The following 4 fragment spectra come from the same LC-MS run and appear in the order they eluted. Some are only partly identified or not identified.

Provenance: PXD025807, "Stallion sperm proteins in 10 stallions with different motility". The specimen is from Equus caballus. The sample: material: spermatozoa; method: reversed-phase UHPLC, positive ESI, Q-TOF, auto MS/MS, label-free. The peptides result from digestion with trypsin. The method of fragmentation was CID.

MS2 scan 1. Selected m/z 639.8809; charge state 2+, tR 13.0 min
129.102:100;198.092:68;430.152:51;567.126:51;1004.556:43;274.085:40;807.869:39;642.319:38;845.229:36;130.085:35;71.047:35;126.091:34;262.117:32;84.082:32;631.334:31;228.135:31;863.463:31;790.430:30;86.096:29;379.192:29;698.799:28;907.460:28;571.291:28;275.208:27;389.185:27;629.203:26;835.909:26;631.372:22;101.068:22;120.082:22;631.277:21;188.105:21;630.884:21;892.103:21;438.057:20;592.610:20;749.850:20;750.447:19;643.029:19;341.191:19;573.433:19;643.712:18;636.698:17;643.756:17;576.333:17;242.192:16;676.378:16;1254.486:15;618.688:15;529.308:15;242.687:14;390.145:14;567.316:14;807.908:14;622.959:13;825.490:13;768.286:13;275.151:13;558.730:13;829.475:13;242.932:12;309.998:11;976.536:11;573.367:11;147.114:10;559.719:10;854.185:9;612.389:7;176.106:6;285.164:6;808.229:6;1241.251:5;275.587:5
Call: RATTVFNTLKK [high]
Protein's organism: Equus caballus
Neutral mass: 1277.747 Da
Annotation: {"immonium K-NH3": 84.082, "immonium L/I": 86.096, "immonium F": 120.082, "y1-H2O": 129.102, "y1-NH3": 130.085, "y1": 147.114, "y2": 275.208, "b5": 529.308, "p-H2O^2": 630.884, "p-NH3^2": 631.372, "b6": 676.378, "y6": 750.447, "b7": 790.430, "b9": 1004.556}

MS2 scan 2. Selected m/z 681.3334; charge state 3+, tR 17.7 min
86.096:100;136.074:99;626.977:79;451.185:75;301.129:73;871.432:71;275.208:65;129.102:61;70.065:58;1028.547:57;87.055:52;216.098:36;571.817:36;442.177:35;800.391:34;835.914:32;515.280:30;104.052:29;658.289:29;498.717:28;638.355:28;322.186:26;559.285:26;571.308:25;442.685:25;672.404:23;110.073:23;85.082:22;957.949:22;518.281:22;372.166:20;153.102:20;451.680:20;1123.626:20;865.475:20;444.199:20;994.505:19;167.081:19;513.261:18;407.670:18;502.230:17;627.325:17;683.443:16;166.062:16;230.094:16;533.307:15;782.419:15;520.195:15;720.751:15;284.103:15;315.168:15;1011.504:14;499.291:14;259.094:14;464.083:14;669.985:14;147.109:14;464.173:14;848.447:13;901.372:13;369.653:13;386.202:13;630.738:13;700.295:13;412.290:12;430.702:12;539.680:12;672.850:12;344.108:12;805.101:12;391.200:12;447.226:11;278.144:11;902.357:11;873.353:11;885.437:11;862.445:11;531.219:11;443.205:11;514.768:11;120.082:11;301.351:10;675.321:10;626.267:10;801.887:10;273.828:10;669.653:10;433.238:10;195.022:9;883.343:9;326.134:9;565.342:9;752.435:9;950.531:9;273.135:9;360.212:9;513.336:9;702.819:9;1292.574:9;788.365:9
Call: YHAAPC(cam)NSIYNISFEKK [high]
Protein's organism: Equus caballus
Neutral mass: 2040.978 Da
Annotation: {"immonium P": 70.065, "immonium L/I": 86.096, "immonium N": 87.055, "immonium H": 110.073, "immonium F": 120.082, "y1-H2O": 129.102, "immonium Y": 136.074, "a2": 273.135, "y2": 275.208, "b2": 301.129, "internal-NSI": 315.168, "b3": 372.166, "internal-IYN": 391.200, "b7^2": 407.670, "y7^2": 433.238, "b8-H2O^2": 442.177, "b4": 443.205, "b8^2": 451.185, "b9-H2O^2": 498.717, "y8^2": 514.768, "y4-H2O": 533.307, "y9^2": 571.308, "y16^3": 626.977, "y5": 638.355, "p-H2O^3": 675.321, "b6": 700.295, "b12^2": 702.819, "y13^2": 800.391, "y14^2": 835.914, "y7-NH3": 848.447, "y7": 865.475, "y15^2": 871.432, "b8-H2O": 883.343, "b8": 901.372, "y8-NH3": 1011.504, "y8": 1028.547, "y9-H2O": 1123.626}

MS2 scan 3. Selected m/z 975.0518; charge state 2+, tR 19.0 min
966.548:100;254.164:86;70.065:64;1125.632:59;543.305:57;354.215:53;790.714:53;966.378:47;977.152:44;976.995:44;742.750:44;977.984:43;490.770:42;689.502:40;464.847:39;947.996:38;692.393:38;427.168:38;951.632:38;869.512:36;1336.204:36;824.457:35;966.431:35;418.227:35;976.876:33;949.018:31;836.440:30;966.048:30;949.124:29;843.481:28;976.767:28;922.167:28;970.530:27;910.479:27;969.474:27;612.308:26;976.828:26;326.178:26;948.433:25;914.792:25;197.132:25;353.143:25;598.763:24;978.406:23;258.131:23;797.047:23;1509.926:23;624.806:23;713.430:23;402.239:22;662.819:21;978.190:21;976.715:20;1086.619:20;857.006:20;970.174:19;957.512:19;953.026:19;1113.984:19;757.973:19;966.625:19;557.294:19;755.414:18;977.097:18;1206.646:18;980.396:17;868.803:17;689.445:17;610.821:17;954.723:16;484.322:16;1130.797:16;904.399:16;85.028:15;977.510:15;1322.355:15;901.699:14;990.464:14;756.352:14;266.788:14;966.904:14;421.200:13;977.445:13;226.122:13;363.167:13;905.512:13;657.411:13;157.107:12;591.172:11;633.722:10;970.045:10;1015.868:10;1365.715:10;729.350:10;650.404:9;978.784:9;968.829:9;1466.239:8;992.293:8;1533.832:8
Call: RPSVALAEQNQVATLPVR [low]
Neutral mass: 1948.089 Da
Annotation: {"immonium P": 70.065, "y1-H2O": 157.107, "y3-NH3": 354.215, "y4": 484.322, "y14^2": 755.414, "b8": 824.457, "p-H2O^2": 966.048, "y10": 1125.632}

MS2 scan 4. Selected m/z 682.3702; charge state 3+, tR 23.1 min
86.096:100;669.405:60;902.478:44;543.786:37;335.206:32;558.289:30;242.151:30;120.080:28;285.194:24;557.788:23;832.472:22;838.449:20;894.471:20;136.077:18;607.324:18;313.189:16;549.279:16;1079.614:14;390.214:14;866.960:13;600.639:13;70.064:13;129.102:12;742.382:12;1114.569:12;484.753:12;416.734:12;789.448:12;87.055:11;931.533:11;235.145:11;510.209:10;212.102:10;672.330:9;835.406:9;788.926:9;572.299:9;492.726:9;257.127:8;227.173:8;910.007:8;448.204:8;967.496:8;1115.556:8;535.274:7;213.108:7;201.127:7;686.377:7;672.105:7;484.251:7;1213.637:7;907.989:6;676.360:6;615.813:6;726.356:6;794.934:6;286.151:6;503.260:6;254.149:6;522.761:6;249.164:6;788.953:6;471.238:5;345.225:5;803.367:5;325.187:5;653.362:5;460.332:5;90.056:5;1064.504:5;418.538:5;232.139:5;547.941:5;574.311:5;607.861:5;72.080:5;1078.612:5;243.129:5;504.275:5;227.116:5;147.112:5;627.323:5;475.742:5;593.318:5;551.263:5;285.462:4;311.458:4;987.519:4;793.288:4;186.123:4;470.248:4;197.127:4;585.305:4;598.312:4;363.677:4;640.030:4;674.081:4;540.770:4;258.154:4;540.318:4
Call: AGLAGSREPQFVYPNIIGR [high]
Protein's organism: Equus caballus
Neutral mass: 2044.089 Da
Annotation: {"immonium P": 70.064, "immonium V": 72.080, "immonium L/I": 86.096, "immonium N": 87.055, "immonium F": 120.080, "immonium Y": 136.077, "internal-PN": 212.102, "y2": 232.139, "b3": 242.151, "internal-RE-CO": 258.154, "a4": 285.194, "internal-RE": 286.151, "b4": 313.189, "internal-PNI": 325.187, "y6^2": 335.206, "y3": 345.225, "y7^2": 416.734, "b10-NH3^2": 475.742, "b10^2": 484.251, "b11-NH3^2": 549.279, "b11^2": 557.788, "b11^2 iso1": 558.289, "b12-H2O^2": 598.312, "b12^2": 607.324, "y6": 669.405, "p-H2O^3": 676.360, "b8": 742.382, "y13^2": 794.934, "y7": 832.472, "y14^2": 838.449, "y15^2": 866.960, "y16^2": 902.478, "y8": 931.533, "b10": 967.496, "y18^2": 987.519, "y9": 1078.612, "b11": 1114.569, "b12": 1213.637}